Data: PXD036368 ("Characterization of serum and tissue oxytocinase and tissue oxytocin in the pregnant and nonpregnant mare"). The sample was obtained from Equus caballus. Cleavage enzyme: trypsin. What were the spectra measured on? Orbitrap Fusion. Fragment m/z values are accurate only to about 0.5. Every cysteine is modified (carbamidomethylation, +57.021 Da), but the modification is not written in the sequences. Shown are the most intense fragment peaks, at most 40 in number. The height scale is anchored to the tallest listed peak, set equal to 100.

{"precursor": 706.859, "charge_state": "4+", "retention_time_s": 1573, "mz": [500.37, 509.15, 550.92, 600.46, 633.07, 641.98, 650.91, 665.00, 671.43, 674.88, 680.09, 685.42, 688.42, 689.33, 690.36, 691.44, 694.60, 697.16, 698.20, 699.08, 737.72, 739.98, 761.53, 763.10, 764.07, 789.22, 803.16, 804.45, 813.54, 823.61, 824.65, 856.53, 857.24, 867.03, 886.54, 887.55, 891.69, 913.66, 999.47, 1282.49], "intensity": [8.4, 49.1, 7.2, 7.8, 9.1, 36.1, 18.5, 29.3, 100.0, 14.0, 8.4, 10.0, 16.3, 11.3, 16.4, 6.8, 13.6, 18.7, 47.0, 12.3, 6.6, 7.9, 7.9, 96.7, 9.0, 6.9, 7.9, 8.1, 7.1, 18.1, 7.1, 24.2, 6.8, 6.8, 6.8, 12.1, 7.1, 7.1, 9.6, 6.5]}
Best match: EKVWAHYEEQPVEVTPVLEEKER
Certainty: 99%
Mods: none
Calculated monoisotopic mass: 2823.4079 Da
Explained intensity: 57%
Cleavages seen: 13 of 22
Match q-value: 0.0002
Source protein: Staphylococcal nuclease domain-containing protein (SND1, F6PZ47)
Protein positions: 693-715
Neutral mass: 2823.407 Da
Order not shown by the fragments: E1-K2, H6-E8, E9-Q10, P11-V12, E19-R23
Explained peaks:
m/z 500.37: y8++
m/z 509.15: y13+++
m/z 550.92: y9++
m/z 600.46: y10++
m/z 641.98: b16+++
m/z 650.91: b10++
m/z 665.00: y11++
m/z 674.88: b17+++
m/z 690.36: y5
m/z 691.44: y5 iso1
m/z 737.72: y18+++
m/z 739.98: b12-H2O++
m/z 761.53: y19+++
m/z 763.10: y13++
m/z 804.45: b13-H2O++
m/z 813.54: b13++
m/z 823.61: y20+++
m/z 856.53: y21+++
m/z 886.54: a7
m/z 891.69: y15++
m/z 913.66: b15++
m/z 999.47: y8
m/z 1282.49: b10-H2O